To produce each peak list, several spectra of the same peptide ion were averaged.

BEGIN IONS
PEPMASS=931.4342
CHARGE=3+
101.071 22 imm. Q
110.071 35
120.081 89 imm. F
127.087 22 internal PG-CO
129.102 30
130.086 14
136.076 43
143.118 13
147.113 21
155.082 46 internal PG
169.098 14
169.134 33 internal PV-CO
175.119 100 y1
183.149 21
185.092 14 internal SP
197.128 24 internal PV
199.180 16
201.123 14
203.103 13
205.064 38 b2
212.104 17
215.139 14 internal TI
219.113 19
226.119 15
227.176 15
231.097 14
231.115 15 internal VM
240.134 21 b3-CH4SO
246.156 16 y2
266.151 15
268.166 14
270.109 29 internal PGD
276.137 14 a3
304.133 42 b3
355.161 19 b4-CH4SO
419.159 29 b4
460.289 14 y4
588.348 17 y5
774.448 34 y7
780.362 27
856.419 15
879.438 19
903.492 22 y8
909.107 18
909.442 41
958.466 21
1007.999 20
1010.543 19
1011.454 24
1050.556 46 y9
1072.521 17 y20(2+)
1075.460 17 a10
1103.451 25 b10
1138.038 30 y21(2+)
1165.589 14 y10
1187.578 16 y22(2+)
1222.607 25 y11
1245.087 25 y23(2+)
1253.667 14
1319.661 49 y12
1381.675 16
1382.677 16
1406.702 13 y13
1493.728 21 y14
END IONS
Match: M[Oxidation]GVDVMEVGFPVSSPGDFESVQTIAR + a sodium ion in place of a proton (+21.982 Da) (site open)
Probability: 98%

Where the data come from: Source species: Escherichia coli. Fragmentation mode: HCD.